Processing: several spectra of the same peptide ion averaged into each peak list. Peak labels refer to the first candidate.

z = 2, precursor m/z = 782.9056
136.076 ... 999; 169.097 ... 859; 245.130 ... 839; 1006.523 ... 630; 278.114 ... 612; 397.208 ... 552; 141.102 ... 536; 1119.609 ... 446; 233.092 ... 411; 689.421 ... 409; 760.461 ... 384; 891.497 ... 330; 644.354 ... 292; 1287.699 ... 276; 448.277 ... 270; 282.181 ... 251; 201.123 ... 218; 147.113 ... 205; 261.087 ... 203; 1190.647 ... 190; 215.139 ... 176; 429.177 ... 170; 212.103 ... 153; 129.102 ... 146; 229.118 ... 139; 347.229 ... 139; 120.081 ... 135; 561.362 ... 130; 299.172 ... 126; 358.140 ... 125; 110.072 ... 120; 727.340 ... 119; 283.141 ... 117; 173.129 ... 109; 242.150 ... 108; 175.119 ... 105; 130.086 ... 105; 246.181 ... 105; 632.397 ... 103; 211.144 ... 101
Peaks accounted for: [(147.113, "y1"), (246.181, "y2"), (347.229, "y3"), (448.277, "y4"), (561.362, "y5"), (632.397, "y6"), (689.421, "y7"), (760.461, "y8"), (891.497, "y9"), (1006.523, "y10"), (1119.609, "y11"), (1190.647, "y12"), (1287.699, "y13"), (644.354, "y13 2+"), (278.114, "b2"), (129.102, "y1-H2O"), (130.086, "y1-NH3"), (261.087, "b2-NH3"), (358.140, "b3-NH3"), (429.177, "b4-NH3"), (141.102, "PA-CO internal"), (169.097, "PA internal"), (173.129, "TV-CO internal"), (201.123, "TV internal"), (212.103, "NP internal"), (215.139, "LT internal"), (229.118, "LD internal"), (242.150, "GAL internal"), (282.181, "PAL internal"), (283.141, "NPA internal"), (397.208, "PALD internal"), (136.076, "Imm-Y")]
Candidate: YNPALDMAGALTTVK (very high)
Modified residues: none
Elemental formula: C69H113N17O22S
Intensity explained: 83%
Cleavages seen: 13 of 14

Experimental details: This one is from Escherichia coli. Peptide fragmentation: HCD.